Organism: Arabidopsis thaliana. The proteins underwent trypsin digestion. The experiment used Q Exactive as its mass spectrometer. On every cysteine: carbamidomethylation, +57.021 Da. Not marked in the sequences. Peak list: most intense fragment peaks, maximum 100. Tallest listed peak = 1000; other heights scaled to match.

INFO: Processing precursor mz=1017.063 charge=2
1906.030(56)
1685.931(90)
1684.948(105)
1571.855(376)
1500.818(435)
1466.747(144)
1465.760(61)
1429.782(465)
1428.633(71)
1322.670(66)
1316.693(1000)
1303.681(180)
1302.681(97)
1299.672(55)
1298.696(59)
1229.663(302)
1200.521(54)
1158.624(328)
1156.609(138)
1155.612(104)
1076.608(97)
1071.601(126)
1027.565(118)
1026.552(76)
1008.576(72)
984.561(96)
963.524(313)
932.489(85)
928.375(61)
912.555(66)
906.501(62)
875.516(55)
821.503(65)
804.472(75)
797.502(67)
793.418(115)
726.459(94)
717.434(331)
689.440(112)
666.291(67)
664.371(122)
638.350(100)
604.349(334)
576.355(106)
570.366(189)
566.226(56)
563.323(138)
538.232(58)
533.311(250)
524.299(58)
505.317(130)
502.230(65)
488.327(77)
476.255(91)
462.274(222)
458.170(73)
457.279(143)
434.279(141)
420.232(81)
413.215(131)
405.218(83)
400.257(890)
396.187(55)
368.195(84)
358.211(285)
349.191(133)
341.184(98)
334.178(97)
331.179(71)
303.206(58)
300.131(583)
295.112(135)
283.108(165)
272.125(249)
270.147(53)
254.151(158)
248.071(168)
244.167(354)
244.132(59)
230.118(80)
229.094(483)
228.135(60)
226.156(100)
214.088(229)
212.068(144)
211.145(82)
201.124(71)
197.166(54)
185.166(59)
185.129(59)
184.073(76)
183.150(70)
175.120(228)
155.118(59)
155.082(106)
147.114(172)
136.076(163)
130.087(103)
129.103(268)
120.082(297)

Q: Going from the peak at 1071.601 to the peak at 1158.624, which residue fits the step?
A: The spacing of 87.023 matches serine (S), whose residue mass is 87.032.

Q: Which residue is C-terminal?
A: Arginine (R)

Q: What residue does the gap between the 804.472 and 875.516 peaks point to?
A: A gap of 71.044 fits alanine (A), residue mass 71.037.

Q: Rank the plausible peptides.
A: KGYLAAISASSYSFVSLLR
P(correct): 99%

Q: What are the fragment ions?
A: 120.082 is imm F, 136.076 is imm Y, 175.120 is y1, 331.179 is b3-H2O, 334.178 is int. GYL, 349.191 is b3, 405.218 is int. GYLA, 434.279 is a4, 462.274 is b4, 488.327 is y4, 505.317 is a5, 533.311 is b5, 570.366 is y5-NH3, 576.355 is a6, 604.349 is b6, 689.440 is a7, 717.434 is b7, 804.472 is b8, 821.503 is y7, 875.516 is b9, 984.561 is y8, 1071.601 is y9, 1158.624 is y10, 1229.663 is y11, 1298.696 is y12-H2O, 1299.672 is b13, 1316.693 is y12, 1429.782 is y13, 1500.818 is y14, 1571.855 is y15, 1684.948 is y16

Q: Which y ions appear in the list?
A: y1, y4, y7, y8, y9, y10, y11, y12, y13, y14, y15 and y16.